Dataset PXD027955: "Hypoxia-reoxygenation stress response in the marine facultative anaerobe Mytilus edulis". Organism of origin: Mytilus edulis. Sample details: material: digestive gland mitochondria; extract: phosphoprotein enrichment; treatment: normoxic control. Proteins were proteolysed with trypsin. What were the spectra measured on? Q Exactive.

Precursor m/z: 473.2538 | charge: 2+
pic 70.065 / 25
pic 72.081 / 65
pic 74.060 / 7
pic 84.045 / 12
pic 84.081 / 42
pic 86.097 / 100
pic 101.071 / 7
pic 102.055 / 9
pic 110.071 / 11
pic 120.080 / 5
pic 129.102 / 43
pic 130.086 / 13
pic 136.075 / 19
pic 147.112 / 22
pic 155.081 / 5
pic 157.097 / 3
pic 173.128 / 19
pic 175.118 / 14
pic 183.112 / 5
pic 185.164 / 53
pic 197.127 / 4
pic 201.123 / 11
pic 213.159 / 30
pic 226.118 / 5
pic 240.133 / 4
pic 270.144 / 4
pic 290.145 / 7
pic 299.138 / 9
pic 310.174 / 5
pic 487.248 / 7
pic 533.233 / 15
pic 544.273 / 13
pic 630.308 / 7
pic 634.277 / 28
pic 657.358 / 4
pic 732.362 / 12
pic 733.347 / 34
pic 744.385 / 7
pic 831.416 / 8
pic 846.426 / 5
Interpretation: VLVTGGEDR
How sure: 0.99
Not ruled out: nothing close
Modified residues: none
Elemental formula: C39H68N12O15
Error: +0.4 ppm
Explained intensity: 60%
Protein match: Katanin p80 WD40 repeat-containing subunit B1 (KATNB1, A0A8S3SFX0)
Location: 32-40
Taxon: Mytilus edulis
Neutral mass: 944.493 Da
Peaks accounted for:
86.097	Imm-L/I
72.081	Imm-V
185.164	a2
733.347	y7
213.159	b2
634.277	y6
173.128	int. VT-CO
533.233	y5
175.118	y1
84.045	Imm-E-H2O
201.123	int. VT
102.055	Imm-E
74.060	Imm-T
290.145	y2
183.112	int. VT-H2O
846.426	y8